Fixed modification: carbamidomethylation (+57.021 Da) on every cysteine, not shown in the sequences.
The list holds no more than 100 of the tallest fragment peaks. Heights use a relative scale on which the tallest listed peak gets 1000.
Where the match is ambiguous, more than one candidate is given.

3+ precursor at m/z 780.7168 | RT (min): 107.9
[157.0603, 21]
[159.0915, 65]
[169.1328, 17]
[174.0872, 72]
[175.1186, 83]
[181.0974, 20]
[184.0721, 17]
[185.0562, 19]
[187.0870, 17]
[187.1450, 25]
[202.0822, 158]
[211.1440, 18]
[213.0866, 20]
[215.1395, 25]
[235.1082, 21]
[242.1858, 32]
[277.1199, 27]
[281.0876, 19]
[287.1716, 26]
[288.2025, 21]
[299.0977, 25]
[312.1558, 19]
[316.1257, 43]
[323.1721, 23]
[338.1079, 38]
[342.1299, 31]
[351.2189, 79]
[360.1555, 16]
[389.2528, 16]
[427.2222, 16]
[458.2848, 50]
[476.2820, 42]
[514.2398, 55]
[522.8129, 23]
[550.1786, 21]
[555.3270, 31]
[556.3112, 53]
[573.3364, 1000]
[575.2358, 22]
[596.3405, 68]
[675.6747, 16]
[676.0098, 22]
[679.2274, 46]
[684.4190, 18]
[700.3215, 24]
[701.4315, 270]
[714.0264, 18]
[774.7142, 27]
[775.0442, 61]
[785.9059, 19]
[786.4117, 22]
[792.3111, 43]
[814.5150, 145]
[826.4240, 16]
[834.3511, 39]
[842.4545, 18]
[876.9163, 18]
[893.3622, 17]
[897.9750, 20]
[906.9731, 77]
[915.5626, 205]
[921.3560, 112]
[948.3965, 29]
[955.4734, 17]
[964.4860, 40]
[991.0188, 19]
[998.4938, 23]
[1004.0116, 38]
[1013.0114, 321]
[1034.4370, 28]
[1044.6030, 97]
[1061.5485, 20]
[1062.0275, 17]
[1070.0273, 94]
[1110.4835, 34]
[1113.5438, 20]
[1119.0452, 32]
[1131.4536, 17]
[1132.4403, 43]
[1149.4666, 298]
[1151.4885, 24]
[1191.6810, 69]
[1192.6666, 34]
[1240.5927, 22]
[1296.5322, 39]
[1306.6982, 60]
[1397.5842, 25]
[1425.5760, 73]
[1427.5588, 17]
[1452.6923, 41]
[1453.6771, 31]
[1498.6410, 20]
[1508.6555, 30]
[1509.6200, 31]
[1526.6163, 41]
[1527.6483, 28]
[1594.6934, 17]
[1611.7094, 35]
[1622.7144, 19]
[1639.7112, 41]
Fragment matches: 573.3364 [y5] | 1013.0114 [y17 2+] | 1149.4666 [b10] | 701.4315 [y6] | 915.5626 [y8] | 202.0822 [b2] | 814.5150 [y7] | 921.3560 [b8] | 1044.6030 [y9] | 1070.0273 [y18 2+] | 175.1186 [y1] | 351.2189 [y6 2+] | 906.9731 [y15 2+] | 1425.5760 [b12] | 174.0872 [a2] | 1191.6810 [y10] | 596.3405 [y10 2+] | 775.0442 [precursor-NH3 3+] | 1306.6982 [y11] | 556.3112 [y5-NH3] | 458.2848 [y8 2+] | 1132.4403 [b10-NH3] | 316.1257 [b3] | 476.2820 [y4] | 1639.7112 [b14] | 1526.6163 [b13] | 964.4860 [y16 2+] | 1296.5322 [b11] | 1004.0116 [y17-H2O 2+] | 1611.7094 [a14] | 242.1858 [int LK] | 342.1299 [int PDE] | 555.3270 [y5-H2O] | 1034.4370 [b9] | 277.1199 [int FE] | 774.7142 [precursor-H2O 3+] | 287.1716 [y5 2+] | 215.1395 [int TL] | 1397.5842 [a12] | 187.1450 [int TL-CO] | 299.0977 [b3-NH3] | 676.0098 [y17 3+ M+1] | 786.4117 [y13 2+ M+1] | 288.2025 [y2] | 1113.5438 [y19 2+] | 897.9750 [y15-H2O 2+] | 213.0866 [int PD] | 185.0562 [b2-NH3] | 785.9059 [y13 2+] | 842.4545 [y14 2+] | 893.3622 [a8] | 184.0721 [b2-H2O] | 1131.4536 [b10-H2O] | 955.4734 [y16-H2O 2+] | 675.6747 [y17 3+] | 389.2528 [y3]
Hits:
#1 NSNPDEIEIDFETLKPSTLR, carrying a sodium ion in place of a proton (+21.982 Da) at an undetermined site: 0.90

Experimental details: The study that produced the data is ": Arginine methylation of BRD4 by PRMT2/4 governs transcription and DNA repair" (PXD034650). The sample analysed here came from Homo sapiens. Recorded for this sample: strain: HEK293T; material: Myc-BRD4 immunoprecipitate gel band; genotype: overexpression of Myc-BRD4. The sample was digested using trypsin. Fragmentation by HCD; spectra measured on Orbitrap Fusion Lumos.